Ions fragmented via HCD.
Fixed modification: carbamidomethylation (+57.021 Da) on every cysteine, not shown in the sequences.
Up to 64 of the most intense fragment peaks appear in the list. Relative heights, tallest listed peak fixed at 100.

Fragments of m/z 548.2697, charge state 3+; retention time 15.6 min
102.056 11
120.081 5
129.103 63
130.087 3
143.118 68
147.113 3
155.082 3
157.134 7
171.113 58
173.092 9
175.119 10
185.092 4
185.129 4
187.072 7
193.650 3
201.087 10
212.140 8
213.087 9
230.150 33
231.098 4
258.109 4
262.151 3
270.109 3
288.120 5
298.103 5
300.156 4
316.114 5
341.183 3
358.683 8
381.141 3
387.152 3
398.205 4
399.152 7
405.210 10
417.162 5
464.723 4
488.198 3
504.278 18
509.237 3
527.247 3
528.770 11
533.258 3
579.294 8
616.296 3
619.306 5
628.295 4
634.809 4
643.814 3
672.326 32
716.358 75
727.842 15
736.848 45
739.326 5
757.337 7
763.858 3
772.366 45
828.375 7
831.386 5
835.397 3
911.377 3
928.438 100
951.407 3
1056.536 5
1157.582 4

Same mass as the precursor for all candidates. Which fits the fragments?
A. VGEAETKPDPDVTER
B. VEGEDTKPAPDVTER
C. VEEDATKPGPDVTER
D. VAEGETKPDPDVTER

VAEGETKPDPDVTER, listed as D.

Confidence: 99%
Ions assigned:
102.056: imm E
143.118: a2
171.113: b2
173.092: internal-AE-CO
175.119: y1
185.092: internal-PD-CO
187.072: internal-EG
201.087: internal-AE
212.140: internal-TK-H2O
213.087: internal-PD
230.150: internal-TK
231.098: internal-ET
258.109: internal-AEG
270.109: internal-GET-H2O
288.120: internal-GET
298.103: internal-EGE-H2O
300.156: b3
316.114: internal-EGE
341.183: internal-KPD
358.683: y6^2
387.152: internal-AEGE
405.210: y3
417.162: internal-EGET
464.723: y8^2
504.278: y4
528.770: y9^2
579.294: y10^2
619.306: y5
634.809: y11-H2O^2
643.814: y11^2
672.326: y12^2
716.358: y6
727.842: y13-H2O^2
736.848: y13^2
763.858: y14-NH3^2
772.366: y14^2
831.386: y7
928.438: y8
1056.536: y9
1157.582: y10